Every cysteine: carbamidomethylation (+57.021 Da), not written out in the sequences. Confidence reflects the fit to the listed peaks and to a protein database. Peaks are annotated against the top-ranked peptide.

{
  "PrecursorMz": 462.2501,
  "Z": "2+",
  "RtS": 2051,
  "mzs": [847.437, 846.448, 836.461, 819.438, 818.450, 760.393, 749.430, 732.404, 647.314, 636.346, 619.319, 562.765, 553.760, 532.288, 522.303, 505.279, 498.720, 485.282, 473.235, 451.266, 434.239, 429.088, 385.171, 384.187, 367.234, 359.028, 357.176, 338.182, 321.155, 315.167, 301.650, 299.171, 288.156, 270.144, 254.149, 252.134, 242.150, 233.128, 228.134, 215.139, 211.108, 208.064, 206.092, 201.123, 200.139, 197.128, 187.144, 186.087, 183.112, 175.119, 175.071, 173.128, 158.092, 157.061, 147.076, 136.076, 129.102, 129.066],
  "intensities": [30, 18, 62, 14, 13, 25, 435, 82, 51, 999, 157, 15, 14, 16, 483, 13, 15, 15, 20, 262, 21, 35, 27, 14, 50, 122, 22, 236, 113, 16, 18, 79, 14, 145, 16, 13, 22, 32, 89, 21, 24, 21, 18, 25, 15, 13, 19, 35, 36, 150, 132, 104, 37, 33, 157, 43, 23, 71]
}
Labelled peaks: immonium Y = 136.076; a2 = 147.076; b2-H2O = 157.061; y1-NH3 = 158.092; int(SL-CO) = 173.128; b2 = 175.071; y1 = 175.119; int(SL-H2O) = 183.112; int(NA) = 186.087; int(LN-CO) = 200.139; int(SL) = 201.123; int(LN) = 228.134; b3-H2O = 270.144; b3 = 288.156; int(LNA) = 299.171; int(SLN) = 315.167; y2-NH3 = 321.155; y2 = 338.182; b4-H2O = 384.187; b4-NH3 = 385.171; y3-NH3 = 434.239; y3 = 451.266; b5 = 473.235; y4-NH3 = 505.279; y4 = 522.303; y5-NH3 = 619.319; y5 = 636.346; y6-NH3 = 732.404; y6 = 749.430; y7-H2O = 818.450; y7-NH3 = 819.438; y7 = 836.461
Matches:
  SSLNAIYR (firm, 99%)
Modified residues: none
Error: -1.7 ppm
Cleavages seen: 7 of 7
From protein: Ferrochelatase, mitochondrial (FECH, P22830)
Position in protein: 201-208
Measured neutral mass: 922.486 Da

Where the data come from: The sample was sourced from Homo sapiens. MS2 fragmentation method: HCD.